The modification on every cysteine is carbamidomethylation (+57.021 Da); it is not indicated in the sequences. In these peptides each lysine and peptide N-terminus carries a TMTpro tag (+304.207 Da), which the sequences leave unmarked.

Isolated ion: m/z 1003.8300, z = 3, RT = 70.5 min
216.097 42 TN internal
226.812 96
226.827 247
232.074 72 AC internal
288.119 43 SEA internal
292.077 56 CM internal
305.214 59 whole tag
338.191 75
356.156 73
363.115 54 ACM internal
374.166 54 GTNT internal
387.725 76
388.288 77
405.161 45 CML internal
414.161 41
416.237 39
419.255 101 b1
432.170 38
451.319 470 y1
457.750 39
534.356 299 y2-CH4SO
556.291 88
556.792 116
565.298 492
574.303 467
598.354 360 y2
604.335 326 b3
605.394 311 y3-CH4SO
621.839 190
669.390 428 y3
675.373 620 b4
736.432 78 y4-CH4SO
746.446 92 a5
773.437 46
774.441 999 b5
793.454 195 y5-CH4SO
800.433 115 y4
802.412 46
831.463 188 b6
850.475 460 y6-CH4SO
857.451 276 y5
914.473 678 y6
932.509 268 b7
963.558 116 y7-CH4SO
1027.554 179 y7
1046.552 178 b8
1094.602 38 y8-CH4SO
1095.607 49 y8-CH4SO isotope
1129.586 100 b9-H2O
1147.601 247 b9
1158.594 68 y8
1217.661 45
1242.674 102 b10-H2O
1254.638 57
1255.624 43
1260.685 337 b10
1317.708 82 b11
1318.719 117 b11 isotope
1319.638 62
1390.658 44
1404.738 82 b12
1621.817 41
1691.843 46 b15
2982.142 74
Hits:
1. NGQAVGTNTIGSSEACMLGGMAM[Oxidation]K (0.99)
Mods: oxidation on M23 | Calculated monoisotopic mass: 3008.4685 Da | Bond coverage: 20 of 23 | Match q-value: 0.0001 | Neutral mass: 3008.468 Da

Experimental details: Proteolytic enzyme: trypsin. Data were collected on Orbitrap Fusion Lumos.